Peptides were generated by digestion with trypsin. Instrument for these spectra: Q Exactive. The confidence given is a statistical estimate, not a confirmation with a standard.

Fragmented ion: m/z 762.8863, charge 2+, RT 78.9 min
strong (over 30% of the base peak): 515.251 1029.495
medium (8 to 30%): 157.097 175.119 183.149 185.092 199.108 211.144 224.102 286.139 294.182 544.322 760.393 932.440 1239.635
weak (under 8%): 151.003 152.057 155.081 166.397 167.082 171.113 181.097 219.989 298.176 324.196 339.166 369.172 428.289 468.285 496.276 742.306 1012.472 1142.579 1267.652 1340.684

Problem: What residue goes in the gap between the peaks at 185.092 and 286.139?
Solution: The residue mass of threonine (T) is 101.048, which matches the gap of 101.047.

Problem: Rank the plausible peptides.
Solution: SPTPLPGDSEQQLR, probability 99%

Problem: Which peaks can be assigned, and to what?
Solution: y1 (175.12), y4 (544.32), y6 (760.39), y8 (932.44), y9 (1029.50), y9++ (515.25), y10 (1142.58), y11 (1239.64), y12 (1340.68), b2 (185.09), b3 (286.14), b5 (496.28), y9-NH3 (1012.47), b2-H2O (167.08), a2 (157.10), a5 (468.29), int(PG) (155.08), int(PT-CO) (171.11), int(PT-H2O) (181.10), int(PL-CO) (183.15), int(PT) (199.11), int(PL) (211.14)

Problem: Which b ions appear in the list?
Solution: b2, b3 and b5.

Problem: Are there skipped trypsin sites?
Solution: None were missed.